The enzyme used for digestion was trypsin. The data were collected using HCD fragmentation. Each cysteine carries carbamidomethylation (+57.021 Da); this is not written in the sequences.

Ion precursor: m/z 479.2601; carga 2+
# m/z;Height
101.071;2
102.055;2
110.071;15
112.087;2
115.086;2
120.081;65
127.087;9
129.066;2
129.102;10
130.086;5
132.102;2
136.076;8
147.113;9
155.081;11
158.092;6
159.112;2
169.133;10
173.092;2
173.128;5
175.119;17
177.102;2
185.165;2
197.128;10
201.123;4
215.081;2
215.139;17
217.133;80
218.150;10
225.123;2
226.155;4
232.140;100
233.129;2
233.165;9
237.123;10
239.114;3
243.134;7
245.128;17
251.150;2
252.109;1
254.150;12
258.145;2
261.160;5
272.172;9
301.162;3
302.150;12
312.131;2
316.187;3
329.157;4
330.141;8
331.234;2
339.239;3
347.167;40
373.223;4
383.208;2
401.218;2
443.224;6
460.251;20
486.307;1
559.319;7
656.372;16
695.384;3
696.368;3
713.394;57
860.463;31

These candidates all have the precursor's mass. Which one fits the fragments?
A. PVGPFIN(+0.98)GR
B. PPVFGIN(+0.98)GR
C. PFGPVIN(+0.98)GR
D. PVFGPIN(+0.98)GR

Option: C; peptide: PFGPVIN(+0.98)GR.

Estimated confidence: 99%
Interpreted peaks: immonium R-NH3 = 112.09, immonium F = 120.08, internal GP-CO = 127.09, internal GP = 155.08, y1-NH3 = 158.09, internal PV-CO = 169.13, y1 = 175.12, internal PV = 197.13, a2 = 217.13, y2 = 232.14, b2 = 245.13, internal GPV = 254.15, b3 = 302.15, y3-H2O = 329.16, y3-NH3 = 330.14, y3 = 347.17, internal FGPV = 401.22, y4-NH3 = 443.22, y4 = 460.25, y5 = 559.32, y6 = 656.37, y7-NH3 = 696.37, y7 = 713.39, y8 = 860.46